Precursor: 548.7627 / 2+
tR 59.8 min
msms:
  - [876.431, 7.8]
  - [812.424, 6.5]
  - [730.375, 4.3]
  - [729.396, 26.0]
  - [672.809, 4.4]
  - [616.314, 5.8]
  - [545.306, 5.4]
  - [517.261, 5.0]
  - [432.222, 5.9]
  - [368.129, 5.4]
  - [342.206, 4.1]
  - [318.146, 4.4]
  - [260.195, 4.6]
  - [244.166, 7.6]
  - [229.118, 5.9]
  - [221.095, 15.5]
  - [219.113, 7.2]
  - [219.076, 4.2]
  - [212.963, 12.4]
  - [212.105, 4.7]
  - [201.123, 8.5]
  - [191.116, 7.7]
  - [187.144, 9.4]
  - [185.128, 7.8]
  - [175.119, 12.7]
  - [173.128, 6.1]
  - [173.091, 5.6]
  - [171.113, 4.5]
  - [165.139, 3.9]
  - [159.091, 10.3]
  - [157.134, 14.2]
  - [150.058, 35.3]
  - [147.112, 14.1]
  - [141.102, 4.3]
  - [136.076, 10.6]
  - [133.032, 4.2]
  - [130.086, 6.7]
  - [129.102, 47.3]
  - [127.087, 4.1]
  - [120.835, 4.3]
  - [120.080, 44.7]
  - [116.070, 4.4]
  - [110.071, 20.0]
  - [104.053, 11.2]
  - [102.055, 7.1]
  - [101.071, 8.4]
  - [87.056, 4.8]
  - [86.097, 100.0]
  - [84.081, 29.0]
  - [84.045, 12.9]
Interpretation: KMGELGLM[+15.9949]AM [moderate]
Fragment matches: 150.058 [y1], 221.095 [y2], 368.129 [y3], 616.314 [b6], 729.396 [b7], 876.431 [b8], 318.146 [int. GLM[+15.9949]], 84.045 [immonium E-H2O], 84.081 [immonium K-NH3], 86.097 [immonium L/I], 102.055 [immonium E], 104.053 [immonium M]

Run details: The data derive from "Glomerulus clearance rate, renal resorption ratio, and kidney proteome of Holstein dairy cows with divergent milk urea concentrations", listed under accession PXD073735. The sample was taken from Bos taurus. Recorded for this sample: strain: German Holstein; material: kidney cortex and medulla; medium: total mixed ration, 15% crude protein. Protease: trypsin. Note that the instrument was Q Exactive HF.